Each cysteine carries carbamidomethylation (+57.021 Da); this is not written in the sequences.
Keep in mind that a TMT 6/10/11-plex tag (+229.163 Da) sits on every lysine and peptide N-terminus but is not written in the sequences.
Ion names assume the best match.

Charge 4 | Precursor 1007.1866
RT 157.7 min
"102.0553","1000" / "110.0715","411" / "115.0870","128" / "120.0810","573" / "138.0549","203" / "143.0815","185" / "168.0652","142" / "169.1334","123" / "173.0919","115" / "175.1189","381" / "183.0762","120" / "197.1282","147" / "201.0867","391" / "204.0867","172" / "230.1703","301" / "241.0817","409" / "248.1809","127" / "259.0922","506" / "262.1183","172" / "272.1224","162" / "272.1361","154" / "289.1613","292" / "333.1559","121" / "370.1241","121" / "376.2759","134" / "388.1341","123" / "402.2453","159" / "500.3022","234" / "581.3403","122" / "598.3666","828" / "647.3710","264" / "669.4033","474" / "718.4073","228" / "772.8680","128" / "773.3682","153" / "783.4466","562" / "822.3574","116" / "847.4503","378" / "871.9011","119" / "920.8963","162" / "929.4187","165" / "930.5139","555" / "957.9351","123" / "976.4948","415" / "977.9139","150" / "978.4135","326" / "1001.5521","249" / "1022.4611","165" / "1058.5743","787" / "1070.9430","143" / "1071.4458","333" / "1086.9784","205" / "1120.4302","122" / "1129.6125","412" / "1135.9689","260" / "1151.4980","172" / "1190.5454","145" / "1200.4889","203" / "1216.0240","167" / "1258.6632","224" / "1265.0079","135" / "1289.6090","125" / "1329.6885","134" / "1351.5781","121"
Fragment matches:
175.1189,y(1)
289.1613,y(2)
402.2453,y(3)
598.3666,y(5)
669.4033,y(6)
783.4466,y(7)
930.5139,y(8)
1001.5521,y(9)
1058.5743,y(10)
1129.6125,y(11)
1258.6632,y(12)
1329.6885,y(13)
500.3022,b(3)
647.3710,b(4)
718.4073,b(5)
847.4503,b(6)
976.4948,b(7)
272.1361,y(2)-NH3
581.3403,y(5)-NH3
772.8680,b(12)-H3PO4++
920.8963,b(14)-H3PO4++
977.9139,b(15)-H3PO4++
1070.9430,b(17)-H3PO4++
115.0870,int. AA-CO
143.0815,int. AA
169.1334,int. PV-CO
173.0919,int. AE-CO
183.0762,int. AE-H2O
197.1282,int. PV
201.0867,int. AE
241.0817,int. EE-H2O
259.0922,int. EE
262.1183,int. NF
272.1224,int. EAA
333.1559,int. NFA
370.1241,int. EEE-H2O
388.1341,int. EEE
102.0553,imm(E)
120.0810,imm(F)
230.1703,whole tag
773.3682,b(12)-H3PO4++ iso1
978.4135,b(15)-H3PO4++ iso1
1071.4458,b(17)-H3PO4++ iso1
Leading candidate: GVNFAEEPMRS[Phospho]DS[Phospho]ENGEEEEAAEAGAFNAPVINR, probability 0.99
Modifications: phosphorylation on S11 and phosphorylation on S13 | Molecular formula: C159[13C]4H252N45[15N]O67P2S | Theoretical neutral mass: 4024.7026 Da | Mass error: +3.6 ppm | Matched intensity: 79% | Backbone bonds with an ion: 17 of 33 | Measured neutral mass: 4024.717 Da

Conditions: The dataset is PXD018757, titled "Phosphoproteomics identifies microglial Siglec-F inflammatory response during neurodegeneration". This sample is of Mus musculus origin. Sample conditions: method: TMT labelled, phosphopeptide enrichment, LC-MS/MS. Digestion protease: trypsin. These are HCD spectra.